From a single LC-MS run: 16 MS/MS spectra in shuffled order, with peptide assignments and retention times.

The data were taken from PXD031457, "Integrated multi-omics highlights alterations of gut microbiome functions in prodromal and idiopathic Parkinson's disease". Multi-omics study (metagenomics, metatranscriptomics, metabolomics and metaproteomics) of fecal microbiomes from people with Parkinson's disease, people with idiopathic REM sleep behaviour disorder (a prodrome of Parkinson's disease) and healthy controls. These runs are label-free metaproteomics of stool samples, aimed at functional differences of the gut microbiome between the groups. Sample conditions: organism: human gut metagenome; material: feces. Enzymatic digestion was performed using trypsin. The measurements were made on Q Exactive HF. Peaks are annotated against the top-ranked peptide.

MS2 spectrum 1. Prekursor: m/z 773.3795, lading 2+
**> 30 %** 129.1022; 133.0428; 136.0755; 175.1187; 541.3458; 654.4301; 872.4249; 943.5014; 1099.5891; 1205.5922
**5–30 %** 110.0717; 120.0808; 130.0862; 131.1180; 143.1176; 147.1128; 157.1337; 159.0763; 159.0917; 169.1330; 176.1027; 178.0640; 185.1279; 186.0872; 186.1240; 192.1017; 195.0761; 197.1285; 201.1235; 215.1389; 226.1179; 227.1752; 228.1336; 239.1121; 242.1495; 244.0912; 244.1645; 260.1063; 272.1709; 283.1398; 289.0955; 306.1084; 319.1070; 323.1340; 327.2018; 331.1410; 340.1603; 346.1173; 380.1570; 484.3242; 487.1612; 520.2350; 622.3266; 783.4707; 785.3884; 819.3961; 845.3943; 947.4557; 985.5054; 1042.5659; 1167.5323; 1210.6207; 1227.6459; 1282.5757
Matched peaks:
  133.0428 imm C(cam)
  159.0763 b2
  175.1187 y1
  319.1070 b3
  346.1173 internal-GC(+57.02)Q
  484.3242 y4
  487.1612 b5-NH3
  541.3458 y5
  654.4301 y6
  783.4707 y7
  943.5014 y8
  1042.5659 y9
  1099.5891 y10
  1210.6207 y11-NH3
  1227.6459 y11
Plausible peptides:
  TGC(+57.02)QGVC(+57.02)ELGPLVR, almost certain, 99%
RT: 72.5 min

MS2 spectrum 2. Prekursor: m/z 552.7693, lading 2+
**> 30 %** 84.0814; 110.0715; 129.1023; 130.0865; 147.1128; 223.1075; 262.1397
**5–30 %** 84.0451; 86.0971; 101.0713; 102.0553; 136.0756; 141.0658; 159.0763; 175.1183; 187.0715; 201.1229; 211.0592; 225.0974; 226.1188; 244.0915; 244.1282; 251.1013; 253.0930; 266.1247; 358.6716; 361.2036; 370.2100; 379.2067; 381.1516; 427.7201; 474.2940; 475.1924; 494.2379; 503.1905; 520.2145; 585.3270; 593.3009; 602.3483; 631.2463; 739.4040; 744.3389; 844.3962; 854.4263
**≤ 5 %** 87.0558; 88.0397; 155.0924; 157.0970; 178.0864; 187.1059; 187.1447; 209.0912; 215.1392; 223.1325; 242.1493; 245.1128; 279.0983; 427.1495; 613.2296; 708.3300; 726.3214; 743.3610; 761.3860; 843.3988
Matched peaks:
  84.0451 imm Q-NH3
  84.0814 imm K-NH3
  86.0971 imm L/I
  88.0397 imm D
  101.0713 imm Q
  110.0715 imm H
  129.1023 y1-H2O
  130.0865 y1-NH3
  136.0756 imm Y
  147.1128 y1
  223.1075 a2
  225.0974 internal-DH-CO
  242.1493 internal-QL
  244.1282 y2-H2O
  245.1128 y2-NH3
  251.1013 b2
  253.0930 internal-DH
  262.1397 y2
  266.1247 internal-HQ
  279.0983 internal-YD
  361.2036 y3
  370.2100 y6++
  379.2067 internal-HQL
  381.1516 internal-DHQ
  427.7201 y7++
  474.2940 y4
  475.1924 a4
  494.2379 internal-DHQL
  503.1905 b4
  585.3270 y5-NH3
  602.3483 y5
  613.2296 b5-H2O
  631.2463 b5
  726.3214 b6-H2O
  739.4040 y6
  744.3389 b6
  843.3988 b7
  854.4263 y7
Plausible peptides:
  SYDHQLVDK, almost certain, 99%
RT: 28.6 min

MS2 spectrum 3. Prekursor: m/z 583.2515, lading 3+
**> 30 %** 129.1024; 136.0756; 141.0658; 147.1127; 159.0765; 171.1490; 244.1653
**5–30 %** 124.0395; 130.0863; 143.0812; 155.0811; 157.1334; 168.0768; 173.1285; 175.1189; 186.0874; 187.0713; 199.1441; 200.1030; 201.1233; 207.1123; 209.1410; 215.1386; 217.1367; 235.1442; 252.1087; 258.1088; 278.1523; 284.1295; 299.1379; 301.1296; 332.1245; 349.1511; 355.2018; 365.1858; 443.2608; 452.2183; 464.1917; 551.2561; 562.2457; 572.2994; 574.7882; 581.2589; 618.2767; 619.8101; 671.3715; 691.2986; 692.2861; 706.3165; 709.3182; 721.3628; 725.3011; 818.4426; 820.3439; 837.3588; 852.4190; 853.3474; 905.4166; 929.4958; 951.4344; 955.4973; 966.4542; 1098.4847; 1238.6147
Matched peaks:
  129.1024 y1-H2O
  130.0863 y1-NH3
  136.0756 imm Y
  147.1127 y1
  159.0765 a2
  187.0713 b2
  278.1523 y2
  332.1245 b3-H2O
  365.1858 y3
  452.2183 y4
  464.1917 internal-YYH
  581.2589 y5
  618.2767 y10++
  692.2861 b11++
  709.3182 y6
  820.3439 y7-NH3
  1098.4847 y9
Plausible peptides:
  GEYYHNFQQESSMK, almost certain, 99%
RT: 48.7 min

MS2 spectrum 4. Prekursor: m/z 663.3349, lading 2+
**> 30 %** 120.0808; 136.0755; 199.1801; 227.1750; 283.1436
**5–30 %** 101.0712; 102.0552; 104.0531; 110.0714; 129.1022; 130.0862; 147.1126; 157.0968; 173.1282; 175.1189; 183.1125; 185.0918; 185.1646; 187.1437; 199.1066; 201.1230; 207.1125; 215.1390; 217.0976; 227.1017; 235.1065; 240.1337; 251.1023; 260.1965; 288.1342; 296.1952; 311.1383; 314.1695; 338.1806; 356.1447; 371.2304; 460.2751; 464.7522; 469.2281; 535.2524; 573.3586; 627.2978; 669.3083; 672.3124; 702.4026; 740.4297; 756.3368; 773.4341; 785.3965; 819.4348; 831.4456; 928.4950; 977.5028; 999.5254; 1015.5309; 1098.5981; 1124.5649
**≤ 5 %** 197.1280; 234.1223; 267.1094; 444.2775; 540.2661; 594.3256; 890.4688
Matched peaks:
  102.0552 imm E
  120.0808 imm F
  129.1022 y1-H2O
  130.0862 y1-NH3
  136.0755 imm Y
  147.1126 y1
  157.0968 internal-SP-CO
  185.0918 internal-SP
  199.1066 internal-PE-CO
  227.1017 internal-PE
  251.1023 internal-YS
  260.1965 y2
  283.1436 a2
  311.1383 b2
  314.1695 internal-ELA
  356.1447 internal-PEE
  371.2304 y3-H2O
  460.2751 y4
  464.7522 y8++
  469.2281 internal-PEEL
  540.2661 internal-PEELA
  573.3586 y5
  669.3083 internal-PEELAE
  702.4026 y6
  831.4456 y7
  928.4950 y8
  1015.5309 y9
Plausible peptides:
  FYSPEELAEIK, almost certain, 99%
Likely interfering peptide: ILVTLLHEMQK [z=2] - b2 227.1750, y4 535.2524, y5 672.3124, y6 785.3965, y8 999.5254, y9 1098.5981
RT: 84.3 min

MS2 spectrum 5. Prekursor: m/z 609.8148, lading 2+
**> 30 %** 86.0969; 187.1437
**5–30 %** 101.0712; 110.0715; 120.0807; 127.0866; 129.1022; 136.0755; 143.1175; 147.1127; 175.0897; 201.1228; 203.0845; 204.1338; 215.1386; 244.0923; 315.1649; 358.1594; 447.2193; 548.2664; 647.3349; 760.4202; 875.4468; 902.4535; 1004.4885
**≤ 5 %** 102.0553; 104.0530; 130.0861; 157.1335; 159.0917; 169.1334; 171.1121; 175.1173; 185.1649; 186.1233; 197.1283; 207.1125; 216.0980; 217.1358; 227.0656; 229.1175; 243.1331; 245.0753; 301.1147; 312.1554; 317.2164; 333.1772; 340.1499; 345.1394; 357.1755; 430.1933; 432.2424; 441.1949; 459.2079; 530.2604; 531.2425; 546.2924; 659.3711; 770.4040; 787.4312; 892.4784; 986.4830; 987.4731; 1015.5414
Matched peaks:
  86.0969 imm L/I
  102.0553 imm E
  129.1022 y1-H2O
  130.0861 y1-NH3
  147.1127 y1
  186.1233 y2-H2O
  187.1437 a2
  197.1283 b2-H2O
  201.1228 internal-VT
  204.1338 y2
  215.1386 b2
  216.0980 internal-TN
  227.0656 internal-ED-H2O
  229.1175 internal-DL
  243.1331 internal-LE
  244.0923 internal-NE
  245.0753 internal-ED
  301.1147 internal-NEG
  315.1649 y3-H2O
  333.1772 y3
  340.1499 internal-LED-H2O
  345.1394 internal-TNE
  358.1594 internal-LED
  430.1933 y4-NH3
  441.1949 b4-H2O
  447.2193 y4
  459.2079 b4
  530.2604 y5-H2O
  531.2425 y5-NH3
  548.2664 y5
  647.3349 y6
  760.4202 y7
  875.4468 y8
  986.4830 y9-H2O
  1004.4885 y9
Plausible peptides:
  TLEDLVTNEGK, almost certain, 99%
RT: 63.8 min

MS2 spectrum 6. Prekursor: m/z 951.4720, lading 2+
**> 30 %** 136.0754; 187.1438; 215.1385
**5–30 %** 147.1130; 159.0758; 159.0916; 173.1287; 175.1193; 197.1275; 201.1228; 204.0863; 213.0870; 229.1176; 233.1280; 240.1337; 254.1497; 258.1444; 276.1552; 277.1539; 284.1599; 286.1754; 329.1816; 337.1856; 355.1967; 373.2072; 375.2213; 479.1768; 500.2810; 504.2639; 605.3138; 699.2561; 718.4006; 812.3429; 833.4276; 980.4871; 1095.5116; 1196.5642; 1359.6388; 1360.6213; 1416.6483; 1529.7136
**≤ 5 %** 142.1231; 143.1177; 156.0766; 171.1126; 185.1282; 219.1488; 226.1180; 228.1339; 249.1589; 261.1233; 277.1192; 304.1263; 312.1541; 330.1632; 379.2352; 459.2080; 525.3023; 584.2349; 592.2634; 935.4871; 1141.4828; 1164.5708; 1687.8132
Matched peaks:
  136.0754 imm Y
  143.1177 internal-LG-CO
  147.1130 y1
  159.0758 internal-AS
  171.1126 internal-LG
  173.1287 internal-SL-CO
  185.1282 internal-IA
  187.1438 a2
  197.1275 b2-H2O
  201.1228 internal-SL
  215.1385 b2
  229.1176 internal-DI
  258.1444 y2-H2O
  276.1552 y2
  286.1754 b3
  312.1541 internal-DIT-H2O
  329.1816 internal-ASLG
  330.1632 internal-DIT
  355.1967 b4-H2O
  373.2072 b4
  375.2213 y3
  459.2080 internal-DITE
  479.1768 internal-TDFD
  504.2639 y4
  525.3023 b6-H2O
  605.3138 y5
  718.4006 y6
  833.4276 y7
  980.4871 y8
  1095.5116 y9
  1196.5642 y10
  1359.6388 y11
  1416.6483 y12
  1529.7136 y13
  1687.8132 y15
Plausible peptides:
  TIASLGYTDFDITEVEK, almost certain, 99%
RT: 100.6 min

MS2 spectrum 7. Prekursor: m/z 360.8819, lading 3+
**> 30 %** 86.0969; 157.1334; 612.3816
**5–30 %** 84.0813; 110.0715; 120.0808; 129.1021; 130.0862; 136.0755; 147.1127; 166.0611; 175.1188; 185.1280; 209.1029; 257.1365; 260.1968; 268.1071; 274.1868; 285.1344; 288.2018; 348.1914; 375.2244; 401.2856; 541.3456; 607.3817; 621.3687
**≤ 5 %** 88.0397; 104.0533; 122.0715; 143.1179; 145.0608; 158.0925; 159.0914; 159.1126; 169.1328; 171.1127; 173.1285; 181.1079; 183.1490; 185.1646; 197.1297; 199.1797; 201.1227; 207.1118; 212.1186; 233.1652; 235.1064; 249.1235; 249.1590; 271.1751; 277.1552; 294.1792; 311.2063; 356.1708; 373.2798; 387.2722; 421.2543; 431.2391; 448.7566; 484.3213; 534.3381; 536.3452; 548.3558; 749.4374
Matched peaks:
  86.0969 imm L/I
  110.0715 imm H
  120.0808 imm F
  157.1334 a2
  158.0925 y1-NH3
  175.1188 y1
  181.1079 internal-HA-CO
  185.1280 b2
  209.1029 internal-HA
  271.1751 y5++
  274.1868 y2
  285.1344 internal-FH
  356.1708 internal-FHA
  375.2244 y7++
  387.2722 y3
  448.7566 y8++
  484.3213 y4
  541.3456 y5
  612.3816 y6
  749.4374 y7
Plausible peptides:
  AIFHAGPIVR, almost certain, 99%
RT: 57.9 min

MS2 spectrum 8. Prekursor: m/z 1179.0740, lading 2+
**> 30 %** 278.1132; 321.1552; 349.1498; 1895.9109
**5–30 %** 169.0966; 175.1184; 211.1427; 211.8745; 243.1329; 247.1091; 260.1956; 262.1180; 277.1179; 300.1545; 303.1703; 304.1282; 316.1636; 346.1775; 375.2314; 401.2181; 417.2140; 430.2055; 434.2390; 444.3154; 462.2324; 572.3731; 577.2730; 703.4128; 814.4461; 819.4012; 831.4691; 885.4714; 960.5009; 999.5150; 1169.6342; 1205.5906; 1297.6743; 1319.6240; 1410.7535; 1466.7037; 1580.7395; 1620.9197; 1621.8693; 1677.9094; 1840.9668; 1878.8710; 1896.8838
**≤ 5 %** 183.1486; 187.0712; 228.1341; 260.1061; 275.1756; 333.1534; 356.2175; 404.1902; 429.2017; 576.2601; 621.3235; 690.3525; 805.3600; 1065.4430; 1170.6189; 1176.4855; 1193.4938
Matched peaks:
  169.0966 internal-PA
  183.1486 internal-IP-CO
  211.1427 internal-IP
  260.1061 b3-H2O
  260.1956 y2
  262.1180 internal-FN
  278.1132 b3
  316.1636 internal-PAF
  321.1552 a4
  333.1534 internal-AFN
  349.1498 b4
  430.2055 internal-PAFN
  434.2390 a5
  444.3154 y4
  462.2324 b5
  572.3731 y5
  577.2730 internal-PAFNF
  703.4128 y6
  814.4461 y7-NH3
  831.4691 y7
  960.5009 y8
  1205.5906 y10
  1319.6240 y11
  1466.7037 y12
  1580.7395 y13
  1878.8710 y16-NH3
  1895.9109 y16
Plausible peptides:
  GGYAIPAFNFNNMEQMQAIIK, almost certain, 99%
RT: 118.5 min

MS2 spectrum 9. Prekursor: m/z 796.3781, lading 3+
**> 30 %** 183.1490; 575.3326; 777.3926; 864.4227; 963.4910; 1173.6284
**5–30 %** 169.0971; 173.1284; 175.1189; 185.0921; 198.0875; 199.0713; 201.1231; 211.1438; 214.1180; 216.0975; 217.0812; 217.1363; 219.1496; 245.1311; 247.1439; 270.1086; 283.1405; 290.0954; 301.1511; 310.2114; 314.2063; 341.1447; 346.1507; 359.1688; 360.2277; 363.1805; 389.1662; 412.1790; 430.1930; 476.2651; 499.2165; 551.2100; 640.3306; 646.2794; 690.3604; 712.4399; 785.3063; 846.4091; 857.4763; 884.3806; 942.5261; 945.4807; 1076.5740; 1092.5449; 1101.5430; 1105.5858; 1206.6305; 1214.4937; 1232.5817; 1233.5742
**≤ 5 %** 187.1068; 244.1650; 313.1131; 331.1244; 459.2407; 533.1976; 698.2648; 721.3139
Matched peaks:
  169.0971 internal-VS-H2O
  175.1189 y1
  183.1490 internal-PI-CO
  187.1068 internal-VS
  198.0875 internal-NT-H2O
  199.0713 internal-SE-H2O
  211.1438 internal-PI
  214.1180 b3
  216.0975 internal-NT
  217.0812 internal-SE
  283.1405 b4-H2O
  290.0954 internal-SSD
  301.1511 b4
  310.2114 internal-PIV
  313.1131 internal-NTD-H2O
  331.1244 internal-NTD
  346.1507 y3-NH3
  363.1805 y3
  389.1662 internal-VSSD
  412.1790 b5-H2O
  430.1930 b5
  459.2407 y4-NH3
  476.2651 y4
  499.2165 b6-H2O
  575.3326 y5
  646.2794 b7-H2O
  690.3604 y6
  721.3139 b8
  777.3926 y7
  846.4091 y8-H2O
  864.4227 y8
  884.3806 b9
  945.4807 y9-H2O
  963.4910 y9
  1076.5740 y10
  1173.6284 y11
  1214.4937 b12
Plausible peptides:
  AAASESFGYNTDPIVSSDVIGMR, almost certain, 99%
RT: 97.0 min

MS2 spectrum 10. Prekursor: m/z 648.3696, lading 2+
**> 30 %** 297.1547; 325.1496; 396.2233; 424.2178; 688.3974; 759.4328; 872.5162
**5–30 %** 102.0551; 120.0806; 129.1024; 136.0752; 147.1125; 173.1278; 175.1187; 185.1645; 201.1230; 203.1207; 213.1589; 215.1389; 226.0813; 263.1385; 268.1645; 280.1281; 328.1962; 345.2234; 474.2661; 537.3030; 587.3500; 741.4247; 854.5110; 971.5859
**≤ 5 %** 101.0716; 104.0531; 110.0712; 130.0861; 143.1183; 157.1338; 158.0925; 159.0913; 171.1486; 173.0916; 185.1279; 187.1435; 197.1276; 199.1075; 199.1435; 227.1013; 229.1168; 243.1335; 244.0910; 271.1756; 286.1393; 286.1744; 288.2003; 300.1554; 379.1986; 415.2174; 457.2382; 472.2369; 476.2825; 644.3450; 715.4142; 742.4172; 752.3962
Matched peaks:
  101.0716 imm Q
  102.0551 imm E
  157.1338 internal-LA-CO
  158.0925 y1-NH3
  171.1486 internal-VV-CO
  173.0916 internal-AT
  175.1187 y1
  185.1279 internal-LA
  185.1645 internal-VL-CO
  187.1435 internal-TI-CO
  197.1276 internal-TI-H2O
  199.1435 internal-VV
  213.1589 internal-VL
  215.1389 internal-TI
  226.0813 b2
  243.1335 internal-IE
  268.1645 internal-LAT-H2O
  271.1756 y2-NH3
  286.1744 internal-LAT
  288.2003 y2
  297.1547 a3
  300.1554 internal-IEG
  325.1496 b3
  328.1962 y3-NH3
  345.2234 y3
  396.2233 a4
  415.2174 internal-ATIE
  424.2178 b4
  457.2382 y4-NH3
  474.2661 y4
  537.3030 b5
  587.3500 y5
  688.3974 y6
  741.4247 y7-H2O
  759.4328 y7
  854.5110 y8-H2O
  872.5162 y8
  971.5859 y9
Plausible peptides:
  (-17.03)-QNVVLATIEGLR, almost certain, 99%
RT: 119.7 min

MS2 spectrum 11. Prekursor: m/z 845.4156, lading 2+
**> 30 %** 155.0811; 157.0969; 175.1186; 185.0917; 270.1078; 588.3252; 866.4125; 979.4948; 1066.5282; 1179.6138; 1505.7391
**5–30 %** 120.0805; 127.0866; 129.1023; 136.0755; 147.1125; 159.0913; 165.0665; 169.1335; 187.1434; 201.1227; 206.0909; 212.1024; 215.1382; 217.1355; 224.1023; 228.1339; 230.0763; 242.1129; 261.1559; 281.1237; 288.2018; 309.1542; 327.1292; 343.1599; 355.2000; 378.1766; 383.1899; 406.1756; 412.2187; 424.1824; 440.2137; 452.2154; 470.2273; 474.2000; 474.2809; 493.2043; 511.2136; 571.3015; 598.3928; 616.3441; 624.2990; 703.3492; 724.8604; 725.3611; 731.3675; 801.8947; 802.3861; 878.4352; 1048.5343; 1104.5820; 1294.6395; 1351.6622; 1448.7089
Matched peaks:
  127.0866 internal-PG-CO
  136.0755 imm Y
  155.0811 internal-PG
  157.0969 a2
  159.0913 imm W
  175.1186 y1
  185.0917 b2
  201.1227 internal-LS
  212.1024 internal-GPG
  224.1023 b3-H2O
  230.0763 internal-DN
  242.1129 b3
  270.1078 internal-PGD
  288.2018 y2
  309.1542 internal-PGPG
  327.1292 internal-GPGD
  378.1766 b5-H2O
  383.1899 internal-PGDL
  424.1824 internal-PGPGD
  474.2809 y3
  493.2043 b6-H2O
  511.2136 b6
  571.3015 y4-NH3
  588.3252 y4
  624.2990 b7
  703.3492 y5
  724.8604 y12++
  725.3611 y12++ isotope
  801.8947 y14++
  866.4125 y6
  979.4948 y7
  1066.5282 y8
  1179.6138 y9
  1294.6395 y10
  1351.6622 y11
  1448.7089 y12
  1505.7391 y13
Plausible peptides:
  SPGPGDLSIYDNWIR, almost certain, 99%
RT: 104.2 min

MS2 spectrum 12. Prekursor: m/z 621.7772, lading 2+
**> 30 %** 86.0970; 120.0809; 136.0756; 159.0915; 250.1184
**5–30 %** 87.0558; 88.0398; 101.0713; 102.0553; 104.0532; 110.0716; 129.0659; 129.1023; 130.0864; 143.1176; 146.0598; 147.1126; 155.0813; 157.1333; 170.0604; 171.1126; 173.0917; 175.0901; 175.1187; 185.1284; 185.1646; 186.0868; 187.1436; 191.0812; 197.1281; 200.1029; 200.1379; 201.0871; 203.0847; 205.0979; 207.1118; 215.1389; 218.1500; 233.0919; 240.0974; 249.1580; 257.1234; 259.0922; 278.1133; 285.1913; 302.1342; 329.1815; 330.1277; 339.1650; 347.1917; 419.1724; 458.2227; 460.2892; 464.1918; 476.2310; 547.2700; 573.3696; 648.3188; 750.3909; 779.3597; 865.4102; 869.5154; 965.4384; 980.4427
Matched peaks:
  87.0558 a1
  102.0553 imm E
  104.0532 imm M
  129.1023 y1-H2O
  130.0864 y1-NH3
  136.0756 imm Y
  147.1126 y1
  155.0813 internal-TA-H2O
  159.0915 imm W
  173.0917 internal-TA
  200.1379 y2-H2O
  201.0871 internal-AE
  218.1500 y2
  250.1184 a2
  259.0922 internal-EE
  278.1133 b2
  302.1342 internal-TAE
  329.1815 y3-H2O
  330.1277 internal-AEE
  347.1917 y3
  419.1724 internal-WMT
  458.2227 y4-H2O
  464.1918 b3
  476.2310 y4
  547.2700 y5
  648.3188 y6
  779.3597 y7
  965.4384 y8
Plausible peptides:
  NYWMTAEEAK, almost certain, 99%
RT: 59.4 min

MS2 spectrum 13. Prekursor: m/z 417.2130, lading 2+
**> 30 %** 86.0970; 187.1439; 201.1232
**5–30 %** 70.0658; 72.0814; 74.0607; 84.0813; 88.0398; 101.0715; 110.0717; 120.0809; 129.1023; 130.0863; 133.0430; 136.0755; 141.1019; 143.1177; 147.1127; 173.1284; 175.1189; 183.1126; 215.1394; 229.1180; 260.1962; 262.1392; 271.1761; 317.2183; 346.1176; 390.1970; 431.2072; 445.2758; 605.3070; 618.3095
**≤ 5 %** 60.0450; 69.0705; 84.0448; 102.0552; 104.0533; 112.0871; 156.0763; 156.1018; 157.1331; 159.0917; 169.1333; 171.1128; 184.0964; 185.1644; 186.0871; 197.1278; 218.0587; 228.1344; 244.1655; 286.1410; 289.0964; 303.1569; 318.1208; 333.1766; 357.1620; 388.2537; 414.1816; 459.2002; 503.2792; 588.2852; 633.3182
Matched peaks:
  84.0813 imm K-NH3
  86.0970 imm L/I
  88.0398 a1
  129.1023 y1-H2O
  130.0863 y1-NH3
  133.0430 imm C(cam)
  143.1177 internal-GL-CO
  147.1127 y1
  171.1128 internal-GL
  186.0871 internal-GAG
  201.1232 a2
  218.0587 internal-C(+57.02)G
  229.1180 b2
  260.1962 y2
  289.0964 internal-C(+57.02)GA
  303.1569 y6++
  317.2183 y3
  346.1176 internal-C(+57.02)GAG
  388.2537 y4
  445.2758 y5
  588.2852 y6-NH3
  605.3070 y6
Plausible peptides:
  DLC(+57.02)GAGLK, almost certain, 99%
RT: 33.4 min

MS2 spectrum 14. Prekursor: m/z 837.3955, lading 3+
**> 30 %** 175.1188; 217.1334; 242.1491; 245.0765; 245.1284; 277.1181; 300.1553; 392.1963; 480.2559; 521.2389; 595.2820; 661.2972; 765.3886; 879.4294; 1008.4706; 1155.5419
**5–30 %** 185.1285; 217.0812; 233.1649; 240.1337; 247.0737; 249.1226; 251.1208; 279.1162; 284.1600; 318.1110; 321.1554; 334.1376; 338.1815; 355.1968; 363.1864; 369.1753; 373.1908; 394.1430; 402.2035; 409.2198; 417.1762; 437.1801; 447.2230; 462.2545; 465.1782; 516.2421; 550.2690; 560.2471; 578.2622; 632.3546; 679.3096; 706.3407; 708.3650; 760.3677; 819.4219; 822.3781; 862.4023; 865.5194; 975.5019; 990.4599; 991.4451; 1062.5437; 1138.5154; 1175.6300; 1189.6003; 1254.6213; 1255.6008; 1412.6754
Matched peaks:
  175.1188 y1
  185.1285 b2
  217.1334 internal-FP-CO
  245.1284 internal-FP
  247.0737 internal-DM
  249.1226 internal-FE-CO
  251.1208 internal-MF-CO
  277.1181 internal-FE
  279.1162 internal-MF
  300.1553 b3
  318.1110 internal-ADM
  321.1554 y2-NH3
  334.1376 internal-FEG
  338.1815 y2
  392.1963 y3-NH3
  394.1430 internal-DMF
  409.2198 y3
  465.1782 internal-ADMF
  480.2559 y4
  521.2389 internal-PFFE
  550.2690 a5
  560.2471 b5-H2O
  578.2622 b5
  595.2820 y5
  679.3096 internal-PFFEGT
  708.3650 y6
  765.3886 y7
  822.3781 b7
  862.4023 y8-NH3
  879.4294 y8
  990.4599 y9-H2O
  991.4451 y9-NH3
  1008.4706 y9
  1138.5154 y10-NH3
  1155.5419 y10
  1254.6213 y11
  1412.6754 y13
Plausible peptides:
  IADMFPFFEGTVFENGIDAAYR, almost certain, 99%
RT: 125.1 min

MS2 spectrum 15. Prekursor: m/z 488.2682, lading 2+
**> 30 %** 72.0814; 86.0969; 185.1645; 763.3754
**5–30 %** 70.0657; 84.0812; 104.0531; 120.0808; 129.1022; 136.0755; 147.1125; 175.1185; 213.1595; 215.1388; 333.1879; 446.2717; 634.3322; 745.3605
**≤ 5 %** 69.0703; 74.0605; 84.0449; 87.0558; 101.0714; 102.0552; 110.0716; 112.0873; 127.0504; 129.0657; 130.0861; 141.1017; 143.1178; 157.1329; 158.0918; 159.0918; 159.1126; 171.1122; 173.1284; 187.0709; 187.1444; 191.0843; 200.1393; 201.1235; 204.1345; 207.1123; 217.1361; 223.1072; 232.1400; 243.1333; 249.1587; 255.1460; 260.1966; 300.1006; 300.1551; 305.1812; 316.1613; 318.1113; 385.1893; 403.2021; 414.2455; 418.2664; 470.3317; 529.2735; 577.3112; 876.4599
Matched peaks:
  72.0814 imm V
  74.0605 imm T
  84.0449 imm E-H2O
  86.0969 imm L/I
  102.0552 imm E
  104.0531 imm M
  112.0873 imm R-NH3
  158.0918 y1-NH3
  175.1185 y1
  185.1645 a2
  187.0709 internal-EG
  187.1444 internal-IT-CO
  213.1595 b2
  215.1388 internal-IT
  232.1400 y2
  243.1333 internal-IE
  300.1006 internal-EGM-H2O
  300.1551 internal-IEG
  316.1613 y3-NH3
  318.1113 internal-EGM
  333.1879 y3
  403.2021 internal-GMIT
  446.2717 y4
  577.3112 y5
  634.3322 y6
  745.3605 y7-H2O
  763.3754 y7
  876.4599 y8
Plausible peptides:
  VIEGMITGR, almost certain, 99%
RT: 49.6 min

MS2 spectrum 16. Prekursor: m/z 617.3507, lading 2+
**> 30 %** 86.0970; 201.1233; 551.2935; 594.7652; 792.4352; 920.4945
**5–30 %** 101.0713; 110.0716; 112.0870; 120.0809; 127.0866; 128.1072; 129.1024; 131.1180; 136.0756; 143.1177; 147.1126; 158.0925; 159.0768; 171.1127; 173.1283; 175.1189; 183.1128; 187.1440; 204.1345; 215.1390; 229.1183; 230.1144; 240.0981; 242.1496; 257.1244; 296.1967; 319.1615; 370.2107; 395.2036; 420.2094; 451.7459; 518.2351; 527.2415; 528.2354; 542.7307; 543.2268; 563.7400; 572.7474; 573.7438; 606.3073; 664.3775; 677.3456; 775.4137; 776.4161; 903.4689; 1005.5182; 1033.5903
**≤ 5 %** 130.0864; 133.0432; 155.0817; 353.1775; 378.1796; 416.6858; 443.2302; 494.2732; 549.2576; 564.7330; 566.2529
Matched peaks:
  86.0970 imm L/I
  101.0713 imm Q
  112.0870 imm R-NH3
  136.0756 imm Y
  143.1177 internal-IG-CO
  158.0925 y1-NH3
  171.1127 internal-IG
  173.1283 a2
  175.1189 y1
  183.1128 b2-H2O
  187.1440 internal-TI-CO
  201.1233 b2
  215.1390 internal-TI
  242.1496 internal-IQ
  257.1244 internal-QQ
  296.1967 b3-H2O
  370.2107 internal-IQQ
  378.1796 y3-NH3
  395.2036 y3
  494.2732 y4
  551.2935 y5
  664.3775 y6
  775.4137 y7-NH3
  792.4352 y7
  903.4689 y8-NH3
  920.4945 y8
Plausible peptides:
  VTIQQIGVGYR, almost certain, 99%
RT: 68.7 min